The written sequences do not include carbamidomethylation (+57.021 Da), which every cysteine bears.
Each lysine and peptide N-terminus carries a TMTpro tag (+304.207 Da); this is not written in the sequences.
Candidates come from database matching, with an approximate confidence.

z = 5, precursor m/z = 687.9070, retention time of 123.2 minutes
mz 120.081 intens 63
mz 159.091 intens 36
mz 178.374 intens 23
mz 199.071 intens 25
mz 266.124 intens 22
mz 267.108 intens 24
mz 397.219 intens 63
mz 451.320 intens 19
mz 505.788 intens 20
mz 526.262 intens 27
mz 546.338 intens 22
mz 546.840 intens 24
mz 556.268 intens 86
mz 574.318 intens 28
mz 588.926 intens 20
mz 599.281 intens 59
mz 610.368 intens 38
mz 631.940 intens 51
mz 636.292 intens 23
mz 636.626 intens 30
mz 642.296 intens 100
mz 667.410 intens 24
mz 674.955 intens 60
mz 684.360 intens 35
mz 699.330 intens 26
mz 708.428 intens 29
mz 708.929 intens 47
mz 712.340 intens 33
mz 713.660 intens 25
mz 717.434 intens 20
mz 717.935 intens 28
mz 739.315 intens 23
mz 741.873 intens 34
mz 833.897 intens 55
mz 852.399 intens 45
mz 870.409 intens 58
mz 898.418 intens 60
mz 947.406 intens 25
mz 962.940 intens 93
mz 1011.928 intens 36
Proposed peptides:
1. ALQQHQHGYDS[+79.9663]DEEVDSELGTWEHQL (90%)
Chemical formula: C138[13C]7H213N38[15N]2O55P | Theoretical neutral mass: 3434.5013 Da | Precursor error: -0.8 ppm | Explained intensity: 53% | Bonds covered: 11 of 25 | Species: Mus musculus | Measured neutral mass: 3434.499 Da | Order not fixed by the main ion series: A1-Q6, G8-Y9, S11-D12, V15-L19, G20-T21, H24-L26
Annotation:
962.94,b(14)-H3PO4^2
397.22,y(3)
898.42,b(13)-H3PO4^2
674.96,b(14)^3
870.41,y(7)
833.90,b(12)-H3PO4^2
631.94,b(13)^3
852.40,y(7)-H2O
159.09,immonium W
1011.93,b(14)^2
684.36,b(9)^2
741.87,b(10)^2
712.34,y(5)
574.32,b(7)^2
526.26,y(4)
947.41,b(13)^2
267.11,EH internal
266.12,QH internal
588.93,b(12)^3
505.79,b(6)^2

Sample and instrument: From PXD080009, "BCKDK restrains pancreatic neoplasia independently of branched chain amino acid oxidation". Origin (species): Mus musculus. The sample: material: pancreas tissue; extract: phosphopeptide enrichment (Fe-NTA). Proteolysis was carried out with trypsin. Tandem mass spectra were obtained on Orbitrap Fusion Lumos by means of HCD fragmentation.